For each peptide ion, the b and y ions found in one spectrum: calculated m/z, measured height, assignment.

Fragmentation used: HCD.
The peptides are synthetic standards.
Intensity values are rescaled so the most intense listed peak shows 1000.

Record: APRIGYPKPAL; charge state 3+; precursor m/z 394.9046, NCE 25
pk 132.102 142 "y1"
pk 169.097 120 "b2"
pk 203.139 23 "y2"
pk 248.156 56 "b5^2"
pk 263.173 557 "y5^2"
pk 300.192 840 "y3"
pk 329.687 59 "b6^2"
pk 344.705 27 "y6^2"
pk 378.214 16 "b7^2"
pk 428.287 116 "y4"
pk 438.282 36 "b4"
pk 442.261 14 "b8^2"
pk 490.787 152 "b9^2"
pk 495.304 608 "b5"
pk 507.808 119 "y9^2"
pk 525.340 1000 "y5"
pk 526.306 292 "b10^2"
pk 556.335 920 "y10^2"
pk 658.367 413 "b6"
pk 688.403 27 "y6"
pk 745.424 22 "y7"
pk 883.515 38 "b8"

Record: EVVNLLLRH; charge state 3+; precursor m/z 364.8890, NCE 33
pk 156.077 1000 "y1"
pk 229.118 24 "b2"
pk 269.677 42 "y4^2"
pk 312.178 102 "y2"
pk 326.219 47 "y5^2"
pk 383.240 34 "y6^2"
pk 425.262 525 "y3"
pk 538.346 545 "y4"
pk 651.430 225 "y5"
pk 765.473 211 "y6"

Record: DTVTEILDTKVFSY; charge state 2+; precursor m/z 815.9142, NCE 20
pk 182.081 195 "y1"
pk 217.082 171 "b2"
pk 269.113 1000 "y2"
pk 316.150 313 "b3"
pk 416.182 398 "y3"
pk 417.198 209 "b4"
pk 546.241 308 "b5"
pk 643.345 354 "y5"
pk 658.343 303 "y11^2"
pk 659.325 468 "b6"
pk 681.861 188 "b12^2"
pk 725.377 347 "b13^2"
pk 744.393 172 "y6"
pk 772.409 500 "b7"
pk 859.420 681 "y7"
pk 972.504 894 "y8"
pk 1085.588 445 "y9"
pk 1116.578 187 "b10"
pk 1214.630 234 "y10"
pk 1215.647 802 "b11"
pk 1315.678 839 "y11"
pk 1362.715 479 "b12"
pk 1449.747 161 "b13"

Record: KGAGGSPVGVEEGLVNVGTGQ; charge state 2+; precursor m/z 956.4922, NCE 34
pk 147.076 711 "y1"
pk 186.124 280 "b2"
pk 204.098 1000 "y2"
pk 257.161 49 "b3"
pk 305.146 297 "y3"
pk 314.182 42 "b4"
pk 362.167 458 "y4"
pk 371.204 85 "b5"
pk 405.727 64 "b10^2"
pk 458.236 489 "b6"
pk 461.235 306 "y5"
pk 470.248 137 "b11^2"
pk 534.770 159 "b12^2"
pk 555.289 48 "b7"
pk 563.280 470 "b13^2"
pk 575.278 183 "y6"
pk 619.822 135 "b14^2"
pk 654.357 488 "b8"
pk 669.357 51 "b15^2"
pk 674.347 30 "y7"
pk 711.378 234 "b9"
pk 775.912 155 "b17^2"
pk 810.447 638 "b10"
pk 939.489 289 "b11"
pk 1068.532 181 "b12"
pk 1125.553 563 "b13"
pk 1238.638 426 "b14"
pk 1337.706 196 "b15"
pk 1451.749 88 "b16"

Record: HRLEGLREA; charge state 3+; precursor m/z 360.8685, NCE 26
pk 147.587 300 "b2^2"
pk 204.129 134 "b3^2"
pk 268.651 424 "b4^2"
pk 294.167 415 "b2"
pk 297.161 104 "b5^2"
pk 353.703 104 "b6^2"
pk 375.199 263 "y3"
pk 472.270 1000 "y8^2"
pk 488.283 199 "y4"
pk 545.304 812 "y5"
pk 593.315 140 "b5"
pk 674.347 198 "y6"
pk 706.399 52 "b6"
pk 787.431 230 "y7"

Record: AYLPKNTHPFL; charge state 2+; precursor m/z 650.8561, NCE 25
pk 235.108 602 "b2"
pk 279.170 46 "y2"
pk 348.192 206 "b3"
pk 376.223 653 "y3"
pk 463.248 103 "b8^2"
pk 477.264 646 "y8^2"
pk 511.775 65 "b9^2"
pk 513.282 21 "y4"
pk 533.806 409 "y9^2"
pk 585.309 269 "b10^2"
pk 615.338 69 "y10^2"
pk 728.373 70 "y6"
pk 788.430 26 "b7"
pk 856.468 58 "y7"
pk 925.489 632 "b8"
pk 953.520 1000 "y8"
pk 1066.604 99 "y9"

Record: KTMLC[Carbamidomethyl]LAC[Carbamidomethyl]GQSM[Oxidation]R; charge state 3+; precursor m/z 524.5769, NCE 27
pk 175.119 82 "y1"
pk 205.097 20 "y3^2"
pk 230.150 19 "b2"
pk 269.126 22 "y4^2"
pk 297.637 41 "y5^2"
pk 317.656 212 "b5^2"
pk 322.154 36 "y2"
pk 361.190 36 "b3"
pk 374.198 140 "b6^2"
pk 377.652 416 "y6^2"
pk 409.186 295 "y3"
pk 409.717 93 "b7^2"
pk 413.171 90 "y7^2"
pk 469.713 24 "y8^2"
pk 474.274 208 "b4"
pk 518.243 105 "b9^2"
pk 537.245 168 "y4"
pk 549.728 60 "y9^2"
pk 594.266 895 "y5"
pk 634.305 753 "b5"
pk 747.389 699 "b6"
pk 754.297 1000 "y6"
pk 818.426 522 "b7"
pk 825.334 283 "y7"
pk 938.418 31 "y8"
pk 978.457 55 "b8"
pk 1035.478 27 "b9"

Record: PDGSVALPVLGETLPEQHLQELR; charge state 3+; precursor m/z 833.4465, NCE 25
pk 175.119 57 "y1"
pk 213.087 132 "b2"
pk 270.108 143 "b3"
pk 288.203 67 "y2"
pk 357.140 137 "b4"
pk 398.227 14 "y6^2"
pk 417.246 27 "y3"
pk 456.209 158 "b5"
pk 462.257 10 "y7^2"
pk 527.246 246 "b6"
pk 545.304 55 "y4"
pk 575.304 266 "y9^2"
pk 631.846 32 "y10^2"
pk 640.330 394 "b7"
pk 658.388 51 "y5"
pk 682.370 56 "y11^2"
pk 737.383 21 "b8"
pk 746.891 17 "y12^2"
pk 775.402 96 "y13^2"
pk 795.447 59 "y6"
pk 831.944 97 "y14^2"
pk 836.451 54 "b9"
pk 881.478 24 "y15^2"
pk 920.976 49 "b18^2"
pk 923.506 36 "y7"
pk 930.005 1000 "y16^2"
pk 949.535 62 "b10"
pk 977.518 17 "b19^2"
pk 986.547 197 "y17^2"
pk 1006.557 21 "b11"
pk 1022.065 277 "y18^2"
pk 1052.548 26 "y8"
pk 1071.599 93 "y19^2"
pk 1106.068 23 "b21^2"
pk 1115.115 18 "y20^2"
pk 1135.599 60 "b12"
pk 1143.626 83 "y21^2"
pk 1149.601 353 "y9"
pk 1201.140 46 "y22^2"
pk 1236.647 36 "b13"
pk 1262.685 31 "y10"
pk 1349.731 31 "b14"
pk 1363.733 29 "y11"
pk 1492.775 11 "y12"
pk 1549.797 31 "y13"

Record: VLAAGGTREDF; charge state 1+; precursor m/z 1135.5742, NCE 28
pk 284.197 22 "b3"
pk 726.426 101 "b8"
pk 781.348 43 "y7"
pk 855.468 89 "b9"
pk 923.422 38 "y9"
pk 970.495 1000 "b10"

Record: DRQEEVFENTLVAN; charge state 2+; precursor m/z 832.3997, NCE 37
pk 133.061 629 "y1"
pk 204.098 438 "y2"
pk 272.135 79 "b2"
pk 303.166 73 "y3"
pk 400.194 41 "b3"
pk 452.712 62 "b7^2"
pk 517.233 70 "b8^2"
pk 529.237 172 "b4"
pk 574.254 27 "b9^2"
pk 624.778 387 "b10^2"
pk 658.279 605 "b5"
pk 757.348 1000 "b6"
pk 904.416 689 "b7"
pk 1033.458 724 "b8"
pk 1147.501 263 "b9"
pk 1248.549 281 "b10"
pk 1361.633 100 "b11"